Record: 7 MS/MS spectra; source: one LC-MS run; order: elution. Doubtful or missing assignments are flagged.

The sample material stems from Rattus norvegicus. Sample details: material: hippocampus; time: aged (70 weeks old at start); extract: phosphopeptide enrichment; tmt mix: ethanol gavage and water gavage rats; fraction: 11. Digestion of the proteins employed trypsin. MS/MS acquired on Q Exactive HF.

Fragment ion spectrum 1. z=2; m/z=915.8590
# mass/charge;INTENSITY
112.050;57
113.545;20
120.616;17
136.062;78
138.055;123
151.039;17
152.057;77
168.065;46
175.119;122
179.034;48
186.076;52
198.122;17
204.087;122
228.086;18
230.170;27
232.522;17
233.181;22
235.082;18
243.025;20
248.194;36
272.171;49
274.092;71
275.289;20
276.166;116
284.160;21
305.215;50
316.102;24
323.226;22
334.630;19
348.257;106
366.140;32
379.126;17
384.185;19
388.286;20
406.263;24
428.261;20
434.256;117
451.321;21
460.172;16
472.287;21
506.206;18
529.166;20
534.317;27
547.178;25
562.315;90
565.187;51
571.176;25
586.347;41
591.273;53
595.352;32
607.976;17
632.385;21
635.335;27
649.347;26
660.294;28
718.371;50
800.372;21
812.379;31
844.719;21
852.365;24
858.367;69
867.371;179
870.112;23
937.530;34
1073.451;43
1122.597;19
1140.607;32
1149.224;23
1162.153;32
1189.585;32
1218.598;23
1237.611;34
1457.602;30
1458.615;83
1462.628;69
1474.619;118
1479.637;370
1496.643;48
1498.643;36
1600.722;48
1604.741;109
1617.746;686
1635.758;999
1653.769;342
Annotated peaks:
175.119,y1 +R
276.166,y2 +T
591.273,y5 +GEE
434.256,b1 +[TMTpro]-E
562.315,b2 +Q
649.347,b3 +S
1073.451,b6 +S[Phospho]QE
660.294,y6-H3PO4
718.371,b4-H3PO4
406.263,a1
534.317,a2
305.215,tag ion
Match: [TMTpro]-EQSS[Phospho]QES[Phospho]GEETR [85%]

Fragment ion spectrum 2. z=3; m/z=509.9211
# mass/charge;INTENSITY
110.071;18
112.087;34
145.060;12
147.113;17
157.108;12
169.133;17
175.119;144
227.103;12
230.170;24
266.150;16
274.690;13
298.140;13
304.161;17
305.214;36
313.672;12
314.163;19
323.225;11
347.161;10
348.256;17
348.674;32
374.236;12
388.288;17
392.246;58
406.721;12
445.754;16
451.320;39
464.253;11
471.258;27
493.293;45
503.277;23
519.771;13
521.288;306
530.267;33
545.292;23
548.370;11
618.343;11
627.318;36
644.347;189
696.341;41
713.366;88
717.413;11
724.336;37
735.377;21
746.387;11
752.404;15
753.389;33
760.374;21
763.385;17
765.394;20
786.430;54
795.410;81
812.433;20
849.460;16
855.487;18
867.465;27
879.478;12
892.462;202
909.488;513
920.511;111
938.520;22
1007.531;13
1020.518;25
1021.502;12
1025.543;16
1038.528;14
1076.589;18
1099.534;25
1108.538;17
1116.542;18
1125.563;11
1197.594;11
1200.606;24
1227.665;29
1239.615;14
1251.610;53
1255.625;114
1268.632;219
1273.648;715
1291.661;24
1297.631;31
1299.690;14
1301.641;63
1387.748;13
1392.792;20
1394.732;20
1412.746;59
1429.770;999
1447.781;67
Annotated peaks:
175.119,y1 +R
304.161,y2 +E
644.347,y5 +PSR
392.246,b1 +[TMTpro]-S
521.288,b2 +E
618.343,b3 +P
717.413,b4 +V
157.108,y1-H2O
530.267,y4-NH3
627.318,y5-NH3
313.672,y5-H2O 2+
314.163,y5-NH3 2+
713.366,y6-H3PO4
812.433,y7-H3PO4
406.721,y7-H3PO4 2+
909.488,y8-H3PO4
1038.528,y9-H3PO4
519.771,y9-H3PO4 2+
503.277,b2-H2O
786.430,b5-H3PO4
493.293,a2
112.087,R-NH3 immonium
305.214,tag ion
Match: [TMTpro]-SEPVS[Phospho]PSRER [99%]

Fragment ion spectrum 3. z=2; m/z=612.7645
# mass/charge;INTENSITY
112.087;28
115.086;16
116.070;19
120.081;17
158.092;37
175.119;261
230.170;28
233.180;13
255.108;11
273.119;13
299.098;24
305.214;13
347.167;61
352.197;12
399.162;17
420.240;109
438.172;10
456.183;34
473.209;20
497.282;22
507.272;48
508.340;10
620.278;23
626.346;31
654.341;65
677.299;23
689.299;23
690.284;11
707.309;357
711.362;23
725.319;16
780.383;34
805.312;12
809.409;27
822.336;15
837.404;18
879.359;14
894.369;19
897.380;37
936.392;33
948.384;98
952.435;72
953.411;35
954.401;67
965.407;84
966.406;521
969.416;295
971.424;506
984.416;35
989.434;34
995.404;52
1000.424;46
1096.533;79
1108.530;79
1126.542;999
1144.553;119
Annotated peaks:
175.119,y1 +R
347.167,y3 +GD
420.240,b1 +[TMTpro]-D
507.272,b2 +S
654.341,b3 +F
711.362,b4 +G
158.092,y1-NH3
273.119,y2-NH3
473.209,y5-H3PO4
620.278,y6-H3PO4
707.309,y7-H3PO4
780.383,b5-H3PO4
837.404,b6-H3PO4
952.435,b7-H3PO4
626.346,a3
112.087,R-NH3 immonium
120.081,F immonium
305.214,tag ion
Match: [TMTpro]-DSFGS[Phospho]GDR [99%]

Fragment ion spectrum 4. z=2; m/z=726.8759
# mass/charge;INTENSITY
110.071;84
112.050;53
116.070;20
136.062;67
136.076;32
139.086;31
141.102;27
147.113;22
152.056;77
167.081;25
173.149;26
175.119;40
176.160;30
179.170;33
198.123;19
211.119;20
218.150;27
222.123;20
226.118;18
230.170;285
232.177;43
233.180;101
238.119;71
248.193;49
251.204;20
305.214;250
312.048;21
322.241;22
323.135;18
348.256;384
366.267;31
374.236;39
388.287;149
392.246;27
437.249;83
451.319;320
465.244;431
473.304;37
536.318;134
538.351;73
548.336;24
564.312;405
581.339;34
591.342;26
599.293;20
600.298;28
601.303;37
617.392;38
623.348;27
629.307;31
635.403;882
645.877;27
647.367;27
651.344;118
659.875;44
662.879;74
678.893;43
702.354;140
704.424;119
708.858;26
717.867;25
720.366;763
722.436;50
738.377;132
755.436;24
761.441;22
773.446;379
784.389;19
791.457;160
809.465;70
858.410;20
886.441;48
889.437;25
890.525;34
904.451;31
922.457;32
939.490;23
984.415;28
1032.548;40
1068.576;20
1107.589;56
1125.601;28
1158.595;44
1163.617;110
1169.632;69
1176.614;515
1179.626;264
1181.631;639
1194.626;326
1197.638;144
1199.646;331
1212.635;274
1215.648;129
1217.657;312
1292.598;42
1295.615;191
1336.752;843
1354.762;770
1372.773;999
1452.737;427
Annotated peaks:
451.319,y1 +K[TMTpro]
538.351,y2 +S
635.403,y3 +P
889.437,y5 +SS[Phospho]
465.244,b1 +[TMTpro]-C[Carbamidomethyl]
564.312,b2 +V
651.344,b3 +S
617.392,y3-H2O
704.424,y4-H3PO4
784.389,y4-H2O
791.457,y5-H3PO4
890.525,y6-H3PO4
720.366,b4-H3PO4
904.451,b6-H3PO4
984.415,b6-H2O
437.249,a1
536.318,a2
623.348,a3
717.867,prec-H2O 2+
1452.737,prec
305.214,tag ion
Match: [TMTpro]-C[Carbamidomethyl]VSS[Phospho]PSK[TMTpro] [98%]

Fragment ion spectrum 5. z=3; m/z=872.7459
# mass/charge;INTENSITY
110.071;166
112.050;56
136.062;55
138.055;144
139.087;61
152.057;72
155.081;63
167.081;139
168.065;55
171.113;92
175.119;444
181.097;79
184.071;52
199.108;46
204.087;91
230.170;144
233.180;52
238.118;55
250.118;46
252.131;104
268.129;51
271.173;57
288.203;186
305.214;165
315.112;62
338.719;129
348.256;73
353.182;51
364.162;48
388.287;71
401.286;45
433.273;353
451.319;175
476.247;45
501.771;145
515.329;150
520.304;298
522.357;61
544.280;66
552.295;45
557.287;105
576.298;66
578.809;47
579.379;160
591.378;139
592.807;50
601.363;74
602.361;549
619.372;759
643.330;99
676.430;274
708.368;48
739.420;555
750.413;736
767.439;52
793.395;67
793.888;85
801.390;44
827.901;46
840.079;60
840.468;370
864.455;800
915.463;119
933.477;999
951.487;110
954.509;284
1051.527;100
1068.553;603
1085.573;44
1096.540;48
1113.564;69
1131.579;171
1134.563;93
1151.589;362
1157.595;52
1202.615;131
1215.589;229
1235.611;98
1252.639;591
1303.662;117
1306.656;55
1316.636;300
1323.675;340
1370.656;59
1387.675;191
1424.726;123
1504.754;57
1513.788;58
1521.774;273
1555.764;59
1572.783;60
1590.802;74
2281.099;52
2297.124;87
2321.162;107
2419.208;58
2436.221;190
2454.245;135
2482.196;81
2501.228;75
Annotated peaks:
175.119,y1 +R
288.203,y2 +L
401.286,y3 +I
515.329,y4 +N
602.361,y5 +S
739.420,y6 +H
840.468,y7 +T
954.509,y8 +N
1068.553,y9 +N
1215.589,y10 +M[Oxidation]
1316.636,y11 +T
1387.675,y12 +A
433.273,b1 +[TMTpro]-Q
520.304,b2 +S
619.372,b3 +V
750.413,b4 +M
864.455,b5 +N
951.487,b6 +S
271.173,y2-NH3
1051.527,y9-NH3
1151.589,y10-CH4SO
1252.639,y11-CH4SO
1323.675,y12-CH4SO
1370.656,y12-NH3
827.901,y15-H3PO4 2+
601.363,b3-H2O
933.477,b6-H2O
1131.579,b8-H3PO4
1202.615,b9-H3PO4
1303.662,b10-H3PO4
591.378,a3
840.079,prec-H3PO4 3+
110.071,H immonium
305.214,tag ion
Match: [TMTpro]-QSVMNSPT[Phospho]ATM[Oxidation]NNTHSNILR [50%]; or [TMTpro]-QSVMNS[Phospho]PTATM[Oxidation]NNTHSNILR [45%]
These differ only in where the modification sits.

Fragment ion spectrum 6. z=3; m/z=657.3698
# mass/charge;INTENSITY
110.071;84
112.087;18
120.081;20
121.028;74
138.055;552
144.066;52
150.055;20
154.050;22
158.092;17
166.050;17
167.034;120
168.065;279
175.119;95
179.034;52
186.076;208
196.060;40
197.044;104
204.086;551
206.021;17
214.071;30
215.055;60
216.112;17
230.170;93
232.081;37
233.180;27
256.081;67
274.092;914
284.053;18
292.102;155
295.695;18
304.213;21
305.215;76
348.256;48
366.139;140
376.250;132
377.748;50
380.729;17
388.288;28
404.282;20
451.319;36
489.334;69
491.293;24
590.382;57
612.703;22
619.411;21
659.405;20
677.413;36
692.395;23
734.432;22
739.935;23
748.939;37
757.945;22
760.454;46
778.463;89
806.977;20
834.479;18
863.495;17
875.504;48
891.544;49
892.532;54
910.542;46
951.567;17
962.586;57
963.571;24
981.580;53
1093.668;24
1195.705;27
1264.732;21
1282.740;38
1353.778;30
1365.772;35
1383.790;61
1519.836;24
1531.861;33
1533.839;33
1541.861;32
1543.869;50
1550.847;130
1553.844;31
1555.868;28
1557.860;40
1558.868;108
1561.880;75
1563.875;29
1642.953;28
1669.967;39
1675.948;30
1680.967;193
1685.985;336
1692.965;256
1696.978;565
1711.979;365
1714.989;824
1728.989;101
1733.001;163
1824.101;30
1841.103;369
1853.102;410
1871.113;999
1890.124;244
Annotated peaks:
175.119,y1 +R
304.213,y2 2+ +K[TMTpro]
377.748,y3 2+ +F
376.250,b1 +[TMTpro]-A
489.334,b2 +I
590.382,b3 +T
677.413,b4 +S
778.463,b5 +T
891.544,b6 +L
962.586,b7 +A
158.092,y1-NH3
910.542,y5-H3PO4
981.580,y6-H3PO4
491.293,y6-H3PO4 2+
1195.705,y8-H3PO4
1282.740,y9-H3PO4
1383.790,y10-H3PO4
692.395,y10-H3PO4 2+
748.939,y11-H3PO4 2+
659.405,b4-H2O
760.454,b5-H2O
348.256,a1
112.087,R-NH3 immonium
120.081,F immonium
305.215,tag ion
Match: [TMTpro]-AITSTLASS[Phospho]FK[TMTpro]R [50%]; or [TMTpro]-AITSTLAS[Phospho]SFK[TMTpro]R [35%]
These differ only in where the modification sits.

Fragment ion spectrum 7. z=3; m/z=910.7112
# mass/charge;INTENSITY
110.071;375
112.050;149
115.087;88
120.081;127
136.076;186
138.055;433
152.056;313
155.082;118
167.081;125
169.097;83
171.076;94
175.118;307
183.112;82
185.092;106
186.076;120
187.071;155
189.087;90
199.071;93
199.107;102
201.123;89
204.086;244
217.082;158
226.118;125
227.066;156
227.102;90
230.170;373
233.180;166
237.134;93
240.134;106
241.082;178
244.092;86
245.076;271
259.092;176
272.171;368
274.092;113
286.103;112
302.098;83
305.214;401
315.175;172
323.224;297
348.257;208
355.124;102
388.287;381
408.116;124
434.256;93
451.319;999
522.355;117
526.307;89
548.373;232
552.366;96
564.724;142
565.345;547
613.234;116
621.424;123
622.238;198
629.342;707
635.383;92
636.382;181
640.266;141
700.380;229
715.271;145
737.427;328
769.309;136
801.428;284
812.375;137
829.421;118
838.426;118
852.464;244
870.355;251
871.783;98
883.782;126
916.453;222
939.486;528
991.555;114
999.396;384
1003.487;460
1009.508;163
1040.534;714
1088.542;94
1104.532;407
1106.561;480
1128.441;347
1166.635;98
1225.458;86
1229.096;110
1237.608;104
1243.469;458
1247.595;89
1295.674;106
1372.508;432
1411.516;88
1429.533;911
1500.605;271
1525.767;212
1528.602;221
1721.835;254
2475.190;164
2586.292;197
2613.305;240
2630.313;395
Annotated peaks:
175.118,y1 +R
272.171,y2 +P
629.342,y5 +PM[Oxidation]L
315.175,y5 2+
700.380,y6 +A
801.428,y7 +T
916.453,y8 +D
1003.487,y9 +S
1104.532,y10 +T
565.345,y5-CH4SO
636.382,y6-CH4SO
737.427,y7-CH4SO
939.486,y9-CH4SO
1040.534,y10-CH4SO
227.066,b2-H3PO4
355.124,b3-H3PO4
640.266,b5-H3PO4
769.309,b6-H3PO4
870.355,b7-H3PO4
999.396,b8-H3PO4
1128.441,b9-H3PO4
564.724,b9-H3PO4 2+
1243.469,b10-H3PO4
622.238,b10-H3PO4 2+
1372.508,b11-H3PO4
1429.533,b12-H3PO4
715.271,b12-H3PO4 2+
1528.602,b13-H3PO4
302.098,internal-DEG
Match: [Acetyl]-S[Phospho]DQERETEEDEGVTSDTAPM[Oxidation]LPR [99%]